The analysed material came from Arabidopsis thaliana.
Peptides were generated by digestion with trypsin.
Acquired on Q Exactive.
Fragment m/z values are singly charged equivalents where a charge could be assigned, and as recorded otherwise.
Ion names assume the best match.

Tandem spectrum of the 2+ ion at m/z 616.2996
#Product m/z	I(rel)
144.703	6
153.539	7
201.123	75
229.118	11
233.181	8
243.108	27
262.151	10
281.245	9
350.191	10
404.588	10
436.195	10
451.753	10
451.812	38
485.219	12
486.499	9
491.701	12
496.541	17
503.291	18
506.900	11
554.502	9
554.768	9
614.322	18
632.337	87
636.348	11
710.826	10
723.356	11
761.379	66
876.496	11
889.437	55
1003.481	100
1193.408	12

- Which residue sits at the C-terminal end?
  The residue is arginine (R).

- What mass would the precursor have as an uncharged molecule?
  Result 1230.585 Da; calc: (m/z − 1.00728) × 2.

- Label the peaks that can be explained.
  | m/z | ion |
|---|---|
| 262.151 | y2 |
| 503.291 | y4 |
| 632.337 | y5 |
| 761.379 | y6 |
| 889.437 | y7 |
| 1003.481 | y8 |
| 229.118 | b2 |
| 614.322 | y5-H2O |
| 201.123 | a2 |
| 243.108 | internal NQ |

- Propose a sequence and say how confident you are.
  DINQEEQISR
Assignment confidence: 99%

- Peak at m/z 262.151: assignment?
  m/z 262.151, ion y2, the last 2 residues (SR), charge 1+.

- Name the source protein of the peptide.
  CHD3-type chromatin-remodeling factor PICKLE (PKL, Q9S775), residues 485 to 494; the same sequence is also encoded elsewhere (other genes: 4).